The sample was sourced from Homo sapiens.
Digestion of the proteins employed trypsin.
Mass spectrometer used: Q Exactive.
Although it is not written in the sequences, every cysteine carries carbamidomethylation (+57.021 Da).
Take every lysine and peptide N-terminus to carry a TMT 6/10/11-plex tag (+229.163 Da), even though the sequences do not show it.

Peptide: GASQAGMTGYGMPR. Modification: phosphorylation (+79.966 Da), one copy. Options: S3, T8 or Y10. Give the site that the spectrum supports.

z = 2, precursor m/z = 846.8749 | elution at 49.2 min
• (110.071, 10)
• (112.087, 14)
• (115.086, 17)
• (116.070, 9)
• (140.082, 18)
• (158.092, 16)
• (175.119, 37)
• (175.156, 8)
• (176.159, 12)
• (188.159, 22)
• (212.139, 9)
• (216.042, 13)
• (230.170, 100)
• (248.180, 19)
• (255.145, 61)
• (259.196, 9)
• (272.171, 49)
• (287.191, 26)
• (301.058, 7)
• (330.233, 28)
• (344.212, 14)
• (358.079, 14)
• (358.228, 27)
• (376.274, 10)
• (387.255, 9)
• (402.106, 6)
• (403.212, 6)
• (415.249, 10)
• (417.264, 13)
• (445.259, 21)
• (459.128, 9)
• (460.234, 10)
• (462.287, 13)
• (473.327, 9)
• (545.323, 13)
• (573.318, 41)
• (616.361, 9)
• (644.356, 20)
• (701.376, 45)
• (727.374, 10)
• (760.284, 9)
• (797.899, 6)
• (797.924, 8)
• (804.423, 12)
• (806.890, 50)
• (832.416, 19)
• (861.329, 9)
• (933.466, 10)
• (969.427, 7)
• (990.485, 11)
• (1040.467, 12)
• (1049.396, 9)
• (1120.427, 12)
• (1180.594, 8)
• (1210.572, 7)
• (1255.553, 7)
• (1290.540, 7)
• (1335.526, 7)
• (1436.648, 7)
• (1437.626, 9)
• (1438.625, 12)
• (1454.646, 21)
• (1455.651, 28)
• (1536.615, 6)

The site is Y10, that is, GASQAGMTGY(ph)GMPR. Checked against y6+ at 760.284, b8+ at 933.466 and b9+ at 990.485: Y10 fits, no fit for T8. b3+ at 445.259, b4+ at 573.318 and b6+ at 701.376: consistent with Y10, not with S3.

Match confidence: 99%
Assignments:
y1+: 175.119
y2+: 272.171
y3+: 403.212
y4+: 460.234
y6+: 760.284
y7+: 861.329
y9+: 1049.396
y10+: 1120.427
y12+: 1335.526
b1+: 287.191
b2+: 358.228
b3+: 445.259
b4+: 573.318
b5+: 644.356
b6+: 701.376
b7+: 832.416
b8+: 933.466
b9+: 990.485
b11+: 1290.540
y1-NH3+: 158.092
y2-NH3+: 255.145
a1+: 259.196
a2+: 330.233
a3+: 417.264
a4+: 545.323
a5+: 616.361
a7+: 804.423
internal-GY(ph): 301.058
internal-GY(ph)G: 358.079
internal-TGY(ph): 402.106
internal-TGY(ph)G: 459.128
imm(R-NH3): 112.087
imm(Y(ph)): 216.042
cleaved tag: 230.170